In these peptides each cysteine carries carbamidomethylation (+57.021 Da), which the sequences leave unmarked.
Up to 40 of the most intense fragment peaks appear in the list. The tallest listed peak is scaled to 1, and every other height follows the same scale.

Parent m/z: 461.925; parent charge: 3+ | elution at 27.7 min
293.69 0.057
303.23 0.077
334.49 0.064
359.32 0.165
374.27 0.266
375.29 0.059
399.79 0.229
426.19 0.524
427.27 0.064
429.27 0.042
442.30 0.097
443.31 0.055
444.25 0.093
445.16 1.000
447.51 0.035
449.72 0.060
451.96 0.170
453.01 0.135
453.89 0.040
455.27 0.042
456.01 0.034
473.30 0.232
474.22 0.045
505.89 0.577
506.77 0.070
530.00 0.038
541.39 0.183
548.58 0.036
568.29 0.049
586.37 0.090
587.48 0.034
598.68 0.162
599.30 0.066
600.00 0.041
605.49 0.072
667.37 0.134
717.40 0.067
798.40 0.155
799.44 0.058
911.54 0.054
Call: HPGYLVMLVAQR
How sure: 99%
Molecular formula: C63H102N18O15S
Monoisotopic mass: 1382.7493 Da
Share of listed intensity explained: 47%
Bond coverage: 7 of 11
Source protein: 40S ribosomal protein S7 (LINF_010009200, A0A6L0WGP7)
Location: 89-100
Observed mass: 1382.753 Da
Ions assigned:
293.69 0.057 y5^2
303.23 0.077 y2
334.49 0.064 ?
359.32 0.165 y6^2
374.27 0.266 y3
375.29 0.059 y3+i
399.79 0.229 b7^2
426.19 0.524 ?
427.27 0.064 ?
429.27 0.042 ?
442.30 0.097 ?
443.31 0.055 ?
444.25 0.093 ?
445.16 1.000 ?
447.51 0.035 ?
449.72 0.060 ?
451.96 0.170 ?
453.01 0.135 ?
453.89 0.040 ?
455.27 0.042 ?
456.01 0.034 ?
473.30 0.232 y4
474.22 0.045 y4+i
505.89 0.577 b9^2
506.77 0.070 ?
530.00 0.038 ?
541.39 0.183 b10^2
548.58 0.036 ?
568.29 0.049 b5
586.37 0.090 y5
587.48 0.034 y5+i
598.68 0.162 ?
599.30 0.066 ?
600.00 0.041 ?
605.49 0.072 b11^2
667.37 0.134 b6
717.40 0.067 y6
798.40 0.155 b7
799.44 0.058 ?
911.54 0.054 b8

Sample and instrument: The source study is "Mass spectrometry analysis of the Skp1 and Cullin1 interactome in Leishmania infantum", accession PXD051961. Sample from Leishmania infantum. The proteins had been digested by trypsin. Spectra from LTQ Orbitrap Velos, fragmentation method CID. Low-resolution MS/MS; allow 0.5 m/z on fragment masses.